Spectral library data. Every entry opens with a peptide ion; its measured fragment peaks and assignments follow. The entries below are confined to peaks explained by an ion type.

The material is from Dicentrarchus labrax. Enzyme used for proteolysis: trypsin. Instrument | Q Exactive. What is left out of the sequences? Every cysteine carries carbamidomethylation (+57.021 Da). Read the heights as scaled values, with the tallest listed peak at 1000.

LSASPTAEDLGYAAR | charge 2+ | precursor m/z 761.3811
    131.082 ... 106 [internal SA-CO]
    136.076 ... 293 [Y immonium]
    159.077 ... 116 [internal SA]
    171.113 ... 145 [internal LG]
    173.129 ... 160 [a2]
    175.119 ... 102 [y1]
    181.097 ... 54 [internal PT-H2O]
    183.113 ... 289 [b2-H2O]
    193.098 ... 59 [internal GY-CO]
    199.108 ... 153 [internal PT]
    201.123 ... 244 [b2]
    221.092 ... 63 [internal GY]
    228.098 ... 58 [internal SAS-H2O]
    246.108 ... 108 [internal SAS]
    246.157 ... 58 [y2]
    254.150 ... 441 [b3-H2O]
    272.161 ... 99 [b3]
    317.192 ... 70 [y3]
    331.197 ... 55 [a4]
    341.182 ... 111 [b4-H2O]
    359.193 ... 64 [b4]
    399.188 ... 84 [internal PTAE]
    480.257 ... 85 [y4]
    514.215 ... 75 [internal PTAED]
    537.278 ... 215 [y5]
    582.289 ... 242 [y11++]
    616.797 ... 86 [y12-H2O++]
    650.361 ... 457 [y6]
    765.392 ... 214 [y7]
    894.431 ... 321 [y8]
    965.466 ... 428 [y9]
    1066.518 ... 231 [y10]
    1163.570 ... 1000 [y11]
    1250.600 ... 92 [y12]
    1321.637 ... 71 [y13]
Estimated confidence: 99%

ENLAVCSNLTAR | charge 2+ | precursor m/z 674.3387
    102.055 ... 91 [a1]
    133.043 ... 199 [C(cam) immonium]
    175.119 ... 252 [y1]
    226.082 ... 376 [b2-H2O]
    227.066 ... 65 [b2-NH3]
    244.093 ... 574 [b2]
    246.156 ... 87 [y2]
    339.167 ... 353 [b3-H2O]
    357.177 ... 181 [b3]
    410.203 ... 135 [b4-H2O]
    428.213 ... 114 [b4]
    574.330 ... 62 [y5]
    661.365 ... 353 [y6]
    821.393 ... 1000 [y7]
    920.462 ... 662 [y8]
    991.499 ... 528 [y9]
    1104.580 ... 108 [y10]
Estimated confidence: 99%

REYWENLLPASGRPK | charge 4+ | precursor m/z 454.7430
    129.102 ... 180 [y1-H2O]
    130.086 ... 85 [y1-NH3]
    136.076 ... 171 [Y immonium]
    141.102 ... 257 [internal PA-CO]
    147.113 ... 107 [y1]
    159.092 ... 491 [W immonium]
    169.097 ... 218 [internal PA]
    199.181 ... 205 [internal LL-CO]
    200.139 ... 194 [internal NL-CO]
    227.175 ... 85 [internal LL]
    228.134 ... 146 [internal NL]
    244.166 ... 63 [y2]
    286.151 ... 144 [b2]
    341.218 ... 132 [internal NLL]
    356.708 ... 424 [y7++]
    413.249 ... 102 [y8++]
    421.219 ... 169 [a3]
    449.214 ... 393 [b3]
    457.287 ... 157 [y4]
    469.251 ... 122 [internal PASGR]
    544.320 ... 451 [y5]
    597.346 ... 57 [y6-H2O]
    607.296 ... 171 [a4]
    615.357 ... 483 [y6]
    635.290 ... 293 [b4]
    712.410 ... 1000 [y7]
    736.342 ... 60 [a5]
    764.338 ... 210 [b5]
    878.380 ... 230 [b6]
    963.466 ... 65 [a7]
    991.461 ... 70 [b7]
Estimated confidence: 99%

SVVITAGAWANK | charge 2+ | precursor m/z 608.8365
    84.081 ... 241 [K-NH3 immonium]
    86.097 ... 614 [L/I immonium]
    87.056 ... 50 [N immonium]
    129.102 ... 237 [y1-H2O]
    130.086 ... 64 [y1-NH3]
    145.096 ... 42 [internal TA-CO]
    147.113 ... 99 [y1]
    159.091 ... 77 [W immonium]
    159.112 ... 734 [a2]
    171.149 ... 105 [internal VV-CO]
    173.092 ... 53 [internal TA]
    185.164 ... 272 [internal VI-CO]
    187.107 ... 1000 [b2]
    187.143 ... 71 [internal IT-CO]
    199.144 ... 56 [internal VV]
    213.159 ... 78 [internal VI]
    215.139 ... 113 [internal IT]
    244.128 ... 48 [y2-NH3]
    258.123 ... 47 [internal AW]
    261.155 ... 188 [y2]
    268.165 ... 37 [b3-H2O]
    286.175 ... 514 [b3]
    296.196 ... 53 [internal VIT-H2O]
    301.150 ... 67 [internal TAGA]
    314.207 ... 50 [internal VIT]
    315.144 ... 34 [internal GAW]
    332.193 ... 144 [y3]
    386.182 ... 39 [internal AGAW]
    501.244 ... 37 [y4-NH3]
    518.270 ... 178 [y4]
    589.307 ... 72 [y5]
    646.327 ... 250 [y6]
    717.366 ... 237 [y7]
    818.412 ... 542 [y8]
    931.496 ... 167 [y9]
    1030.565 ... 109 [y10]
Estimated confidence: 99%